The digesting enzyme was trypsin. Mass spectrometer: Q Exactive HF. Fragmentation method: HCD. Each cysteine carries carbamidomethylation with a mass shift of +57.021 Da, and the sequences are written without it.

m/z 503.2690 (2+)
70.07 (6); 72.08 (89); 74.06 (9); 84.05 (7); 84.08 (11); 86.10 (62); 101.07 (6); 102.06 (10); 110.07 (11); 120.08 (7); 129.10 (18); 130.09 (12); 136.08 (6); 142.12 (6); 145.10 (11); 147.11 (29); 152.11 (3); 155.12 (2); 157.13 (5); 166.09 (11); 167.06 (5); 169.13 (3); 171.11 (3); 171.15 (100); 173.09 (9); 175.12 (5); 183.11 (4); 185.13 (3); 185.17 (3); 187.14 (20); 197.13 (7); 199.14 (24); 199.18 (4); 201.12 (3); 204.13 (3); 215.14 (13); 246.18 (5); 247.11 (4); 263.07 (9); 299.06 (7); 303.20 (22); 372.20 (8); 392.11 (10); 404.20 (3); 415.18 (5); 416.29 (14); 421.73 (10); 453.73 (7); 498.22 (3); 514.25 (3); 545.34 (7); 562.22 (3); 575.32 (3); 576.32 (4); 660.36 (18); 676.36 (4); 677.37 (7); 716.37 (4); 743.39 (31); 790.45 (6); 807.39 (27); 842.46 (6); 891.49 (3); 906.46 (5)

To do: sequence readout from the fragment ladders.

From precursor m/z 503.2690 and charge 2+, the neutral mass comes to 1004.523 Da.

y series from the C-terminal end, starting value H2O + H+ (19.018):
y1 147.11: +128.09 = K
y2 246.18: +99.07 = V
y3 303.20: +57.02 = G
y4 416.29: +113.09 = L/I
y6 660.36: +244.07 = possibly D + E, or M(+15.99) + P (order not shown)
y7 807.39: +147.03 = M(+15.99)
y8 906.46: +99.07 = V
Mass difference, last y ion to MH+: 99.07 = V

From these steps alone: VVM(ox)[244.07]LGVK. Each L may be isoleucine.

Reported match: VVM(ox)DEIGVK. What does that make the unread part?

244.07 = DE (calculated 244.070)
Its calculated mass is 1004.521 Da, and the precursor gives 1004.523.

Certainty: 0.99
Ions assigned: {"y1": 147.11, "y2": 246.18, "y3": 303.20, "y4": 416.29, "y6": 660.36, "y7": 807.39, "y7(2+)": 404.20, "y8": 906.46, "y8(2+)": 453.73, "b2": 199.14, "y1-H2O": 129.10, "y1-NH3": 130.09, "y7-CH4SO": 743.39, "y7-CH4SO(2+)": 372.20, "y8-CH4SO": 842.46, "y8-CH4SO(2+)": 421.73, "a2": 171.15, "int. IG": 171.11, "int. VM(ox)": 247.11, "int. M(ox)D": 263.07, "int. M(ox)DE": 392.11, "immonium V": 72.08, "immonium E-H2O": 84.05, "immonium K-NH3": 84.08, "immonium L/I": 86.10, "immonium E": 102.06}